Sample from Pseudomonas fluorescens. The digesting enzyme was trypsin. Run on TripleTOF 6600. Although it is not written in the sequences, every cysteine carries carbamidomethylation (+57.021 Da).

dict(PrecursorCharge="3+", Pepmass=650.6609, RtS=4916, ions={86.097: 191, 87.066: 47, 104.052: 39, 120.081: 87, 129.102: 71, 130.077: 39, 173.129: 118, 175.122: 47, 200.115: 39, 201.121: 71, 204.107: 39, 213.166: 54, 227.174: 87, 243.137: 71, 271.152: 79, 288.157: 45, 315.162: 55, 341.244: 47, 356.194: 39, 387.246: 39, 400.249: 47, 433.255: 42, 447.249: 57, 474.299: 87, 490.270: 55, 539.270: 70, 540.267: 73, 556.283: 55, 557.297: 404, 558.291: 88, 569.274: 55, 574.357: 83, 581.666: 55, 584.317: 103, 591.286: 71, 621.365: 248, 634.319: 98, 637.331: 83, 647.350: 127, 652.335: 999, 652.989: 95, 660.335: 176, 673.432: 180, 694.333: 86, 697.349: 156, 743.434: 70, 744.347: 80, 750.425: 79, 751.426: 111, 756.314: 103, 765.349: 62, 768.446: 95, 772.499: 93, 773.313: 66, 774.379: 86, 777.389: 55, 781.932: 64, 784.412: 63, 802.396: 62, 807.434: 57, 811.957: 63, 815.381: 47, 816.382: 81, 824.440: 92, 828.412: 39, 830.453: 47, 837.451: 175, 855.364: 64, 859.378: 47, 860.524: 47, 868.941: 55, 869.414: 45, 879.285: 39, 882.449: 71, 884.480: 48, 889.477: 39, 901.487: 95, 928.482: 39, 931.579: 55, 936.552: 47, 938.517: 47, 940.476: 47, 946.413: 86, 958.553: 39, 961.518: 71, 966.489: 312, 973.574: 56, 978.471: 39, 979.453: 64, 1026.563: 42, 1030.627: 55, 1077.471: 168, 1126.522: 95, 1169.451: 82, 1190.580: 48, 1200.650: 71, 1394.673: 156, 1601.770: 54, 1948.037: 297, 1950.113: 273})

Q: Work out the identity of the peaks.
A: {"175.12": "y1", "474.30": "y4", "621.37": "y5", "750.43": "y6", "837.45": "y7", "966.49": "y8", "1126.52": "y9", "697.35": "y12 2+", "201.12": "b2", "315.16": "b3", "557.30": "b5", "824.44": "b8", "540.27": "b5-NH3", "637.33": "b6-NH3", "694.33": "b7-NH3", "807.43": "b8-NH3", "173.13": "a2", "86.10": "imm L/I", "120.08": "imm F"}

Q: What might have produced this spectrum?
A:
1. VTNIEPGLCESEFSLVR 85%
2. VTNLEPGLCESEFSLVR 15%

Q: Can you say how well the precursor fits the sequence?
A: The expected m/z is 650.6594, making the error +2.3 ppm.

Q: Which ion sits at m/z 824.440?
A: The peak at m/z 824.440 comes from b8, that is, the first 8 residues (VTNIEPGL), charge 1+.

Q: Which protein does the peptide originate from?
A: SDR family oxidoreductase (U0037_02780, A0ACD4XUM5), residues 177 to 193 (shared; other genes: 11).

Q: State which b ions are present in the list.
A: b2, b3, b5 and b8.